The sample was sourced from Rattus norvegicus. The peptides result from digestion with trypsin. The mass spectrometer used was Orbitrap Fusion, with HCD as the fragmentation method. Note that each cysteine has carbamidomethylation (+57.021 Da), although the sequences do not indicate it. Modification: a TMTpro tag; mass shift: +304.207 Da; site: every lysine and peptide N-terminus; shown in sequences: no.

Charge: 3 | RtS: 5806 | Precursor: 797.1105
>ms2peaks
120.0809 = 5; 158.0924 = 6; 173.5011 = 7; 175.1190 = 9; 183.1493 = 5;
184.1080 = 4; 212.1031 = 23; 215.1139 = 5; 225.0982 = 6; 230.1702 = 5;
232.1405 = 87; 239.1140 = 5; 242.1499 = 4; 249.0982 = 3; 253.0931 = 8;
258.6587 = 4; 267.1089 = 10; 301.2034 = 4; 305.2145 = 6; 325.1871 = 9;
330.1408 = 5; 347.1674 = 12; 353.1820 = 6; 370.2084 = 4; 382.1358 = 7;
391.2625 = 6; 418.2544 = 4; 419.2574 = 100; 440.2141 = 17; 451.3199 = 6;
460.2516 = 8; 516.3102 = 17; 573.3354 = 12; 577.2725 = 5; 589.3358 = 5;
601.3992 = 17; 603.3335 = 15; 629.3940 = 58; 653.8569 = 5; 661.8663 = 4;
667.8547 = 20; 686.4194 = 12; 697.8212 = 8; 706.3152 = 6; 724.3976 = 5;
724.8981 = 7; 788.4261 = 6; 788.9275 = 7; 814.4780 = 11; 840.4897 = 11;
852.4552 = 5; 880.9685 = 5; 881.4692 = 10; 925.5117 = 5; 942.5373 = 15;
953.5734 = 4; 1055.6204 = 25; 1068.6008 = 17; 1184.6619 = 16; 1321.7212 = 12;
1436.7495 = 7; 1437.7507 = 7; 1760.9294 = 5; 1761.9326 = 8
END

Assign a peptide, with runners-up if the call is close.
NPLPNIDHELQQLLIDGR (prob. 99%)

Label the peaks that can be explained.
175.1190 -> y1+, 232.1405 -> y2+, 347.1674 -> y3+, 460.2516 -> y4+, 573.3354 -> y5+, 686.4194 -> y6+, 814.4780 -> y7+, 942.5373 -> y8+, 1055.6204 -> y9+, 1184.6619 -> y10+, 1321.7212 -> y11+, 1436.7495 -> y12+, 1760.9294 -> y15+, 880.9685 -> y15++, 419.2574 -> b1+, 516.3102 -> b2+, 629.3940 -> b3+, 840.4897 -> b5+, 953.5734 -> b6+, 1068.6008 -> b7+, 603.3335 -> b8++, 667.8547 -> b9++, 724.3976 -> b10++, 788.4261 -> b11++, 852.4552 -> b12++, 158.0924 -> y1-NH3+, 215.1139 -> y2-NH3+, 330.1408 -> y3-NH3+, 925.5117 -> y8-NH3+, 391.2625 -> a1+, 601.3992 -> a3+, 184.1080 -> int PN-CO, 212.1031 -> int PN, 225.0982 -> int DH-CO, 239.1140 -> int HE-CO, 242.1499 -> int LQ, 249.0982 -> int HE-H2O, 253.0931 -> int DH, 267.1089 -> int HE, 325.1871 -> int LPN, 370.2084 -> int LQQ, 382.1358 -> int DHE, 440.2141 -> int PNID, 577.2725 -> int PNIDH, 706.3152 -> int PNIDHE, 305.2145 -> tag ion, 724.8981 -> b10++ isotope, 788.9275 -> b11++ isotope, 881.4692 -> y15++ isotope, 1437.7507 -> y12+ isotope, 1761.9326 -> y15+ isotope

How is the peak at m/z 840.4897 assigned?
The ion b5+ gives the peak at m/z 840.4897; it corresponds to the first 5 residues (NPLPN), charge 1+.

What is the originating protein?
RNA-binding protein NOB1 (Nob1, Q6VEU1), residues 163 to 180.

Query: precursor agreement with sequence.
m/z calculated: 797.1101. Resulting error: +0.4 ppm.